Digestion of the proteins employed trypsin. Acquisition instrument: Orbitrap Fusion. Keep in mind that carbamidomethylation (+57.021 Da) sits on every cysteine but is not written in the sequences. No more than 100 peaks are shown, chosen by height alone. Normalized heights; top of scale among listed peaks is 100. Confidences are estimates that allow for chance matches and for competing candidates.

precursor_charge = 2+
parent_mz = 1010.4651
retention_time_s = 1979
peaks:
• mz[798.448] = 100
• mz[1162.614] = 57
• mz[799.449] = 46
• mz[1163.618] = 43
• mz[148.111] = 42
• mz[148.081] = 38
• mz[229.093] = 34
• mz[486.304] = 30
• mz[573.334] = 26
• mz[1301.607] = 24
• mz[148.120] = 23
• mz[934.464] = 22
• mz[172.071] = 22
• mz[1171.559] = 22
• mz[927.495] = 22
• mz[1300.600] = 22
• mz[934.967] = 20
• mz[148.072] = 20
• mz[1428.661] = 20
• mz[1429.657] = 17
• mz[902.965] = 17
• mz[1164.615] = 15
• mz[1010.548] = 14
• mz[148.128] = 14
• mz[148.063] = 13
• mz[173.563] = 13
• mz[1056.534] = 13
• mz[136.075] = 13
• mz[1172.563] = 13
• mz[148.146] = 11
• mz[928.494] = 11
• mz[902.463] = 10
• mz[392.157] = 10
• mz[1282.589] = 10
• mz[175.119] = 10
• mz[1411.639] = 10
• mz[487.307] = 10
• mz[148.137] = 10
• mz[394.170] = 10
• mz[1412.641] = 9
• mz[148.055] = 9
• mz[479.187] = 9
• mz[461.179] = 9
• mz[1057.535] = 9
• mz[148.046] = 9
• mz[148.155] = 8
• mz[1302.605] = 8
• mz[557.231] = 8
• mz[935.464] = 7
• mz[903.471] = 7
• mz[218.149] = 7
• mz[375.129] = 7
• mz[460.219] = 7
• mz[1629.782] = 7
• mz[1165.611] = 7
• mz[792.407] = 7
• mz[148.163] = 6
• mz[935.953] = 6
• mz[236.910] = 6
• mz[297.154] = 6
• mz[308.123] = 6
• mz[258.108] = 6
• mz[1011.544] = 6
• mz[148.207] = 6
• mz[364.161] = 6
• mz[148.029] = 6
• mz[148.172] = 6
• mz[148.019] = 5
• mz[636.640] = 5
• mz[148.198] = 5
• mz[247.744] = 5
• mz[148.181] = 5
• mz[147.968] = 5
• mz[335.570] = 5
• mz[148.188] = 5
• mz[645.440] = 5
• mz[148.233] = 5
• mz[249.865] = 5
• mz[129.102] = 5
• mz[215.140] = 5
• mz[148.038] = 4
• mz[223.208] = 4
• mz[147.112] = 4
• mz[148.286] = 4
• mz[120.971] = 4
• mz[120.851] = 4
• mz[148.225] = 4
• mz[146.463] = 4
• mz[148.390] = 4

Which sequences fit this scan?
NGGYSLQEDEEPQSPITR - 99%

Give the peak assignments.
[(798.448, "y7"), (799.449, "y7 isotope"), (229.093, "b3"), (486.304, "y4"), (573.334, "y5"), (1301.607, "y11 isotope"), (172.071, "b2"), (1171.559, "y10"), (927.495, "y8"), (1300.600, "y11"), (1428.661, "y12"), (1429.657, "y12 isotope"), (1056.534, "y9"), (136.075, "imm(Y)"), (1172.563, "y10 isotope"), (928.494, "y8 isotope"), (392.157, "b4"), (1282.589, "y11-H2O"), (175.119, "y1"), (1411.639, "y12-NH3"), (487.307, "y4 isotope"), (1412.641, "y12-NH3 isotope"), (479.187, "b5"), (461.179, "b5-H2O"), (1057.535, "y9 isotope"), (1302.605, "y11 2nd isotope"), (375.129, "b4-NH3"), (308.123, "internal GYS"), (258.108, "internal QE"), (364.161, "a4"), (215.140, "internal IT")]

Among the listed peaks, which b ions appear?
b2, b3, b4 and b5.

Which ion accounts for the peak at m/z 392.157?
The ion b4 accounts for m/z 392.157: the first 4 residues (NGGY), charge 1+.